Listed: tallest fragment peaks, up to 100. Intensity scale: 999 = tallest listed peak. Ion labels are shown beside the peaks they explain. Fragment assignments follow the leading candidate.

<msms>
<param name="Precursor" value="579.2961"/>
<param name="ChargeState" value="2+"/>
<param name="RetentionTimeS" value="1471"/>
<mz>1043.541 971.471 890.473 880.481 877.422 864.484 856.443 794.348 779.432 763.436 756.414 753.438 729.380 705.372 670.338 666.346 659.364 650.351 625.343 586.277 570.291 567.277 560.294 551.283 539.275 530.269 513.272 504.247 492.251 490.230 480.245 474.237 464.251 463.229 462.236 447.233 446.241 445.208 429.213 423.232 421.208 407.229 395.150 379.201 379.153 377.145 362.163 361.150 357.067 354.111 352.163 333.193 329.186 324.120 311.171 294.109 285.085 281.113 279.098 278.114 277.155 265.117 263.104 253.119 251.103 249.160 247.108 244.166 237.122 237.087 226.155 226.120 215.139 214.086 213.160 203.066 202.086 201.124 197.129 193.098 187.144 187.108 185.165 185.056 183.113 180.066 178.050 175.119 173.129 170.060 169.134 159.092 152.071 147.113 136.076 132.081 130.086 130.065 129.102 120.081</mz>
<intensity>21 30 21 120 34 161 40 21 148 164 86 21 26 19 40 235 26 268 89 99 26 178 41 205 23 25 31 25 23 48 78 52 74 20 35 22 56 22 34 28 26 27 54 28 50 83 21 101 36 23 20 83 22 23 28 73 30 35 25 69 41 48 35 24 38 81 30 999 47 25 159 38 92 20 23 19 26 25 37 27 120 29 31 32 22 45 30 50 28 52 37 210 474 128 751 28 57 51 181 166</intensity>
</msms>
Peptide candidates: no reliable match
Neutral mass: 1156.578 Da

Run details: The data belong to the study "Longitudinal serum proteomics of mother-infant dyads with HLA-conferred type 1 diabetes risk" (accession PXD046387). The sample material stems from Homo sapiens. Sample conditions: material: serum; clinical group: HLA-conferred type 1 diabetes risk; time: time of delivery. The proteins underwent trypsin digestion. Spectra were recorded on Q Exactive HF using HCD fragmentation.